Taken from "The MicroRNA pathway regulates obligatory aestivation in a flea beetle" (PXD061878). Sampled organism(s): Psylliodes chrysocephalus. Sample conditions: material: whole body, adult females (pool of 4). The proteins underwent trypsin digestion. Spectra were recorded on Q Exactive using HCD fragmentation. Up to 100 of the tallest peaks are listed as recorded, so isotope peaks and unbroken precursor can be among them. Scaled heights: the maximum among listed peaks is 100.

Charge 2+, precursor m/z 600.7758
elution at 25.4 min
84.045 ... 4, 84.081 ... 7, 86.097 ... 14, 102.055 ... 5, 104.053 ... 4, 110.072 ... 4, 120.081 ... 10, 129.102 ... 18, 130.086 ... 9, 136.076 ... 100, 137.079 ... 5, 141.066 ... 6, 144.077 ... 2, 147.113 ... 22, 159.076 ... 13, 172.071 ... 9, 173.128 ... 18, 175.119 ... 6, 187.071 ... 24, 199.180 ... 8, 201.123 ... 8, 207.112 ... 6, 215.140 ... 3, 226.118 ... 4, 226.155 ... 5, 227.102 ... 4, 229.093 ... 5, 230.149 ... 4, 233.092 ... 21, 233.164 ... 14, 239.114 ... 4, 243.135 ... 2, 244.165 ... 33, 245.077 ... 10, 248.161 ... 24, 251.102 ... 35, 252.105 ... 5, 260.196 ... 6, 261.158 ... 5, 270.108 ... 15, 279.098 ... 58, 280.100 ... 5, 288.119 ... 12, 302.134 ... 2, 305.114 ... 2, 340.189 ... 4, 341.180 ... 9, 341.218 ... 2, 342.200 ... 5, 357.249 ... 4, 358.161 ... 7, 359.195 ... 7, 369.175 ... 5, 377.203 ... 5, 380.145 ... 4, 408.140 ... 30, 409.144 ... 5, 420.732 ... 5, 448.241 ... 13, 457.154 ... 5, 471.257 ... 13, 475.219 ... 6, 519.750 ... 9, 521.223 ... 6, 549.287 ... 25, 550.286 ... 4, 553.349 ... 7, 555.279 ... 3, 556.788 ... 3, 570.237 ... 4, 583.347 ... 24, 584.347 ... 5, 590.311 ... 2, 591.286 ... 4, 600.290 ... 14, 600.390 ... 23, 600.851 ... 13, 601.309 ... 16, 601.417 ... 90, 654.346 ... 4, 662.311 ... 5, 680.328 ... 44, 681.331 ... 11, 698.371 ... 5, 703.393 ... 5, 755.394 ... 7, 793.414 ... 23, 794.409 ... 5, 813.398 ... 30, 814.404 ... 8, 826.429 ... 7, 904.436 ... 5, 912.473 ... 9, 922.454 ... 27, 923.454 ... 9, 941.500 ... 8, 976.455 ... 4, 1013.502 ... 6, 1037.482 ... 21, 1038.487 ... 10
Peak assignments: 84.045: E-H2O immonium; 84.081: K-NH3 immonium; 86.097: L/I immonium; 102.055: E immonium; 104.053: M immonium; 129.102: y1-H2O+; 130.086: y1-NH3+; 136.076: Y immonium; 137.079: Y immonium iso1; 147.113: y1+; 215.140: int. EL-CO; 230.149: y2-H2O+; 243.135: int. EL; 245.077: int. DE; 248.161: y2+; 251.102: a2+; 252.105: a2+ iso1; 279.098: b2+; 280.100: b2+ iso1; 302.134: int. TAE; 358.161: int. DEL; 359.195: y3-H2O+; 377.203: y3+; 380.145: a3+; 408.140: b3+; 409.144: b3+ iso1; 448.241: y4+; 475.219: int. ELMT; 521.223: b4+; 549.287: y5+; 550.286: y5+ iso1; 662.311: y6-H2O+; 680.328: y6+; 681.331: y6+ iso1; 793.414: y7+; 904.436: y8-H2O+; 922.454: y8+; 923.454: y8+ iso1; 1037.482: y9+; 1038.487: y9+ iso1
Candidate peptides:
#1 YDELMTAETK [very high]
Mods: none; Molecular formula: C51H81N11O20S; Error: -0.8 ppm; Matched intensity: 50%; Protein's organism: Psylliodes chrysocephalus; Observed mass: 1199.537 Da; Residues whose order the peaks leave open: none